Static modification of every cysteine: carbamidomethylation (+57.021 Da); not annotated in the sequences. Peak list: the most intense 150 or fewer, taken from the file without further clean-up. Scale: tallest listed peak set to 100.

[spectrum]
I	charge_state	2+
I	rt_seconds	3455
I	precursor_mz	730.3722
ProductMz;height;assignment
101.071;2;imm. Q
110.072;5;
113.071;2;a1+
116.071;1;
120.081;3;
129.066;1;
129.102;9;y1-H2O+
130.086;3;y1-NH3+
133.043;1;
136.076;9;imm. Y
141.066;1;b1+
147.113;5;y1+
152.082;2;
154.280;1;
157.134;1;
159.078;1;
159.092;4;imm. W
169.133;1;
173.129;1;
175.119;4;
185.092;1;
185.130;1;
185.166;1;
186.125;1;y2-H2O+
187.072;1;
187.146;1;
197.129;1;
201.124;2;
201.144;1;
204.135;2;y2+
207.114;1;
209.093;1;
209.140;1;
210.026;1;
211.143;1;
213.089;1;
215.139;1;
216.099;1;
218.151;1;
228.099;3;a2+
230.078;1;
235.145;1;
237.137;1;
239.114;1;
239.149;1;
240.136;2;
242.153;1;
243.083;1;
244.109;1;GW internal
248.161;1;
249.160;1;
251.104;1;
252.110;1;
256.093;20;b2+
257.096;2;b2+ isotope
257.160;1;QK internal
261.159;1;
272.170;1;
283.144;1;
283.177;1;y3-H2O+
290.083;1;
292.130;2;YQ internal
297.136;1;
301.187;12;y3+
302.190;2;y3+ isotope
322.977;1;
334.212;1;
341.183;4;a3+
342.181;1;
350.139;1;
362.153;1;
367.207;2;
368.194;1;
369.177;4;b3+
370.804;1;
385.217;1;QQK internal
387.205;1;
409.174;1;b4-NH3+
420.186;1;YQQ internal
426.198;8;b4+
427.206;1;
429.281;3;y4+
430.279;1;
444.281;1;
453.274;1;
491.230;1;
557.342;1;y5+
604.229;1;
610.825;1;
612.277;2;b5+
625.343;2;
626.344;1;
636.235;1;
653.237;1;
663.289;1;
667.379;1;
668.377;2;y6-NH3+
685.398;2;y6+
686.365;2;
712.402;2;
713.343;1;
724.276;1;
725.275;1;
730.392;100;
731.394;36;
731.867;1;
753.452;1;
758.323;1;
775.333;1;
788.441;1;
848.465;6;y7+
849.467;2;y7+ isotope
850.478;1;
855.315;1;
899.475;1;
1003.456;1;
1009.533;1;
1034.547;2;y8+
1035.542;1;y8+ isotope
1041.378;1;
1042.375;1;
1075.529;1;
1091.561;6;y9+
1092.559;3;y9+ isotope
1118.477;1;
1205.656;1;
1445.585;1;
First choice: [Delta:H(2)C(2)]-NDLGWYQQKPGK
Confidence in the match: fairly confident, 90%
Mods: an acetaldehyde adduct on the N-terminus | Explained intensity: 36% | Order taken from the database: none

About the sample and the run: organism=Homo sapiens. Sample details: material: wound fluid; clinical group: fingertip amputation wound; treatment: silicone finger cap. Enzyme used for proteolysis: trypsin. Instrument: Q Exactive HF.